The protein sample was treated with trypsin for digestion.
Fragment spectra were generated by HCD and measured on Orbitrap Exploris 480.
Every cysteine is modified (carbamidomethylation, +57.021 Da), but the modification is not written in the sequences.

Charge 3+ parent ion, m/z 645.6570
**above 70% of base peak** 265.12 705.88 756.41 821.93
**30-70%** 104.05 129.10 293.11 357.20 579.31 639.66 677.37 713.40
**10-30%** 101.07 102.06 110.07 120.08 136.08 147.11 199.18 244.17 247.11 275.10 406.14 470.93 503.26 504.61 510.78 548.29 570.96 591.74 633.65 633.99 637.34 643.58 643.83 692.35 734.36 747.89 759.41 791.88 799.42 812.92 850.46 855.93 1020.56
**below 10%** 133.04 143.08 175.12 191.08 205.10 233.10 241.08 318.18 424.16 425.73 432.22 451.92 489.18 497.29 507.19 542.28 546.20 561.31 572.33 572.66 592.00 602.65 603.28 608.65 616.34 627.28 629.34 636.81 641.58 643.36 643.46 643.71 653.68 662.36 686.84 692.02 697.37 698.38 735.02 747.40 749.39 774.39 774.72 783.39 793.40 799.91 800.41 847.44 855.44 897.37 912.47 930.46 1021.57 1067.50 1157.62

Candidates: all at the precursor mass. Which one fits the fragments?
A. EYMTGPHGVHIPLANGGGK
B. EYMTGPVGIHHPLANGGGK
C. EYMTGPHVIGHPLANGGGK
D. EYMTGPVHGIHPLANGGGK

D. The number of matched b and y ions is 13 for A, 17 for B, 17 for C and 19 for D.

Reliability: 99%
Fragment annotation: 147.11 y1; 318.18 y4; 432.22 y5; 503.26 y6; 616.34 y7; 713.40 y8; 357.20 y8++; 850.46 y9; 425.73 y9++; 1020.56 y11; 510.78 y11++; 1157.62 y12; 579.31 y12++; 677.37 y14++; 705.88 y15++; 756.41 y16++; 504.61 y16+++; 821.93 y17++; 548.29 y17+++; 293.11 b2; 424.16 b3; 129.10 y1-H2O; 697.37 y15-NH3++; 747.40 y16-H2O++; 747.89 y16-NH3++; 812.92 y17-H2O++; 275.10 b2-H2O; 406.14 b3-H2O; 507.19 b4-H2O; 1067.50 b10-H2O; 102.06 a1; 265.12 a2; 639.66 precursor-H2O+++; 205.10 MT-CO internal; 233.10 MT internal; 104.05 imm(M); 110.07 imm(H); 136.08 imm(Y)